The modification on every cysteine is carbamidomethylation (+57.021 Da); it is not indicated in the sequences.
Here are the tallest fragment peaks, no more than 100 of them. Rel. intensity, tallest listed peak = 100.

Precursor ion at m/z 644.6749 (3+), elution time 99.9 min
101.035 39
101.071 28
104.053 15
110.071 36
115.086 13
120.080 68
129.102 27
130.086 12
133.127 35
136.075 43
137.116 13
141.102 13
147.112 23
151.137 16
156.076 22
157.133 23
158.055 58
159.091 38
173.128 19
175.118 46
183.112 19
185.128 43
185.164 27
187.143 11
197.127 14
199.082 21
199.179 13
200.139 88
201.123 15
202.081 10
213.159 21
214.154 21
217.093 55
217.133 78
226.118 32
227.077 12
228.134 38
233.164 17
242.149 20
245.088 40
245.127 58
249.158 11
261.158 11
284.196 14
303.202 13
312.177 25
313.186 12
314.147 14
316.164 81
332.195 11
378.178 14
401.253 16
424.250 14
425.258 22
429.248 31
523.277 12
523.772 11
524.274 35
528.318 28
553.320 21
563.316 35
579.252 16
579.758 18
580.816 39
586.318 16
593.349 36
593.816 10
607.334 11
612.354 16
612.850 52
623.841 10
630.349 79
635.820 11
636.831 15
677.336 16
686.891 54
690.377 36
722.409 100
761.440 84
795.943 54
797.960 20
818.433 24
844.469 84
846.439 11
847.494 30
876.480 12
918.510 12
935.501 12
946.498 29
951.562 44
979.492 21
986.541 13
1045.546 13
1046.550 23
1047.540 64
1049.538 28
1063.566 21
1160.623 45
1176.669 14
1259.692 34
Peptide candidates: {"[+43.0058]-GGSPFAIVITQQHQIHR": "firm"}
PTMs: carbamylation on the N-terminus; Formula: C85H134N28O24; Calculated mass: 1931.0126 Da; Matched intensity: 46%; Source protein: Nuclear receptor coactivator 5 (NCOA5, Q9HCD5); Location: 248-264; Protein's organism: Homo sapiens; Neutral mass: 1931.003 Da; Residues the ladder does not order: none
Interpreted peaks: 175.12 is y1, 312.18 is y2, 425.26 is y3, 553.32 is y4, 690.38 is y5, 818.43 is y6, 946.50 is y7, 1047.54 is y8, 524.27 is y8 2+, 1160.62 is y9, 580.82 is y9 2+, 1259.69 is y10, 630.35 is y10 2+, 686.89 is y11 2+, 722.41 is y12 2+, 795.94 is y13 2+, 844.47 is y14 2+, 563.32 is y14 3+, 101.04 is b1, 158.06 is b2, 245.09 is b3, 227.08 is b3-H2O, 217.09 is a3, 284.20 is int(AIV), 316.16 is int(PFA), 332.20 is int(FAI), 429.25 is int(PFAI), 528.32 is int(PFAIV), 101.07 is imm(Q), 110.07 is imm(H), 120.08 is imm(F)

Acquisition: The material is from Homo sapiens. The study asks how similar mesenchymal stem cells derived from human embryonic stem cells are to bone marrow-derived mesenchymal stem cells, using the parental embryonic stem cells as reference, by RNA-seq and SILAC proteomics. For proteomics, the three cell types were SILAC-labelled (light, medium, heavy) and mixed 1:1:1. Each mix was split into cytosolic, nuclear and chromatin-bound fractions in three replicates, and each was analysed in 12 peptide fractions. Sample conditions: material: cultured cells; method: SILAC triplex (light, medium, heavy), Q Exactive HCD DDA; mixed cell types: embryonic stem cells, embryonic stem cell-derived MSC, bone marrow-derived MSC; extract: chromatin-bound protein fraction; fraction: 12. The sample was digested using trypsin. Fragment ions were generated by HCD.